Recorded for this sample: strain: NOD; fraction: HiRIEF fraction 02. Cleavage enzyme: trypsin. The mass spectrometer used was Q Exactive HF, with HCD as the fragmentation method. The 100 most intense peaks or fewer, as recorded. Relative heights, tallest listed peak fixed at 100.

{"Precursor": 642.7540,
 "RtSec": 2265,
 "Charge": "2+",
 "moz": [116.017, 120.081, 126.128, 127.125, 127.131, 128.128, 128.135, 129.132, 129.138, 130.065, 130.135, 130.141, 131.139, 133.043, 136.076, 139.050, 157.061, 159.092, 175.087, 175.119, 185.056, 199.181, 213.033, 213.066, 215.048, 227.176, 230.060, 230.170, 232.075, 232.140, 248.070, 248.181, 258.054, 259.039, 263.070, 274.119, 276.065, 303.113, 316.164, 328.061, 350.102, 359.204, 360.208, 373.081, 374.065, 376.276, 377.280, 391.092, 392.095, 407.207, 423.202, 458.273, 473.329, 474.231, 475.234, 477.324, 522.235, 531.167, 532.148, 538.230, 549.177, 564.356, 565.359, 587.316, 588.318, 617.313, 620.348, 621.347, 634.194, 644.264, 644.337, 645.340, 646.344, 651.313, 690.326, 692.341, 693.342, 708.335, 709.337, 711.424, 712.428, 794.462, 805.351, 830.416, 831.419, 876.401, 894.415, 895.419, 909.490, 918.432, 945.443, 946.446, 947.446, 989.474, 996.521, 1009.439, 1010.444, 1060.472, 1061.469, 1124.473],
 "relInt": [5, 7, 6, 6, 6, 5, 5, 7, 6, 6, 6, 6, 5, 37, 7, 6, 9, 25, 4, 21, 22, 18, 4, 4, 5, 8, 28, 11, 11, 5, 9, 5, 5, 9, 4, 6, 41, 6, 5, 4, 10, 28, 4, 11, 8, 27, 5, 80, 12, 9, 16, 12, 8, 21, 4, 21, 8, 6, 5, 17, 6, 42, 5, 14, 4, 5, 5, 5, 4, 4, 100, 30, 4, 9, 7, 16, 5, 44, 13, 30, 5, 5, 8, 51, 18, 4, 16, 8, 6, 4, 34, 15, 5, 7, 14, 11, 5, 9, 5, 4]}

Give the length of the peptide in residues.
Residue count: 10.

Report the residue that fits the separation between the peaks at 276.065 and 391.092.
The gap is 115.027, which matches aspartate (D), residue mass 115.027.

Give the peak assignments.
y1 at 175.119; y3 at 423.202; y4 at 538.230; y5 at 651.313; y6 at 708.335; y7 at 894.415; y8 at 1009.439; y9 at 1124.473; b2 at 276.065; b3 at 391.092; b5 at 634.194; y3-CH4SO at 359.204; y4-CH4SO at 474.231; y5-CH4SO at 587.316; y6-CH4SO at 644.337; y6-H2O at 690.326; y7-CH4SO at 830.416; y7-H2O at 876.401; y8-CH4SO at 945.443; y9-CH4SO at 1060.472; b2-H2O at 258.054; b3-H2O at 373.081; a1 at 133.043; a2 at 248.070; Imm-W at 159.092; tag reporter at 126.128; tag reporter at 127.125; tag reporter at 127.131; tag reporter at 128.128; tag reporter at 128.135; tag reporter at 129.132; tag reporter at 129.138; tag reporter at 130.135; tag reporter at 130.141; tag reporter at 131.139; y3-CH4SO isotope at 360.208; b3 isotope at 392.095; y4-CH4SO isotope at 475.234; y5-CH4SO isotope at 588.318; y6-CH4SO isotope at 645.340; y6-CH4SO 2nd isotope at 646.344; y6 isotope at 709.337; y7-CH4SO isotope at 831.419; y7 isotope at 895.419; y8-CH4SO isotope at 946.446; y8-CH4SO 2nd isotope at 947.446; y8 isotope at 1010.444; y9-CH4SO isotope at 1061.469

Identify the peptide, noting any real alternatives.
C(cam)DDWGLDTM(ox)R
Estimated confidence: almost certain
Competing matches: none found

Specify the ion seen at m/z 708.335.
m/z 708.335 is identified as y6, representing the last 6 residues (GLDTMR), charge 1+.

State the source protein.
Interleukin-1 receptor accessory protein (Il1rap, Q61730), residues 24 to 33.

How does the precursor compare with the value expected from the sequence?
The error is +1.8 ppm, given a calculated m/z of 642.7528.